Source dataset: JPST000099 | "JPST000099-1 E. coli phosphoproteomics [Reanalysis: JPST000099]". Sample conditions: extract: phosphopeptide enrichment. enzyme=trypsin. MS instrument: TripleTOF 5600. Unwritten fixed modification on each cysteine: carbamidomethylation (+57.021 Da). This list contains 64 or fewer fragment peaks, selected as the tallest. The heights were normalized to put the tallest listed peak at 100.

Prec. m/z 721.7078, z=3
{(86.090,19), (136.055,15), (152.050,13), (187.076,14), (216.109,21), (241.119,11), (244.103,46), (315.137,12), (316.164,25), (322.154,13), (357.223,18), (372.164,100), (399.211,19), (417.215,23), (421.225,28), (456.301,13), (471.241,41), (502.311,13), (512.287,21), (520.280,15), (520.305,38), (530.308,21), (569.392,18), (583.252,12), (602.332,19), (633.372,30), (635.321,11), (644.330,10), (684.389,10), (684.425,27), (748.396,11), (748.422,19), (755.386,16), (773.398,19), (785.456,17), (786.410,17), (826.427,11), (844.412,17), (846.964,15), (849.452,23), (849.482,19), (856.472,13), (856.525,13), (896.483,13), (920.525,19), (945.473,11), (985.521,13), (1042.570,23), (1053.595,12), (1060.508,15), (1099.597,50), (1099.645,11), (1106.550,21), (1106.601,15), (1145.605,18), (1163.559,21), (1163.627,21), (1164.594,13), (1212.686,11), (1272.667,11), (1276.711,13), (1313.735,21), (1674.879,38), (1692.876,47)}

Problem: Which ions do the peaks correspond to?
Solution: {"216.109": "a2", "244.103": "b2", "316.164": "int. PAF", "322.154": "y2", "357.223": "y3-CH4SO", "372.164": "b3", "417.215": "int. PAFT", "421.225": "y3", "471.241": "b4", "633.372": "y5", "748.396": "y6", "785.456": "y7-CH4SO", "849.452": "y7", "896.483": "y17++", "1106.550": "y10", "1163.559": "y11", "1674.879": "y16-H2O", "1692.876": "y16"}

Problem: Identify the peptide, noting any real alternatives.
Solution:
  GWQVPAFTLGGEATDIVVM[Oxidation]R (confidence 99%)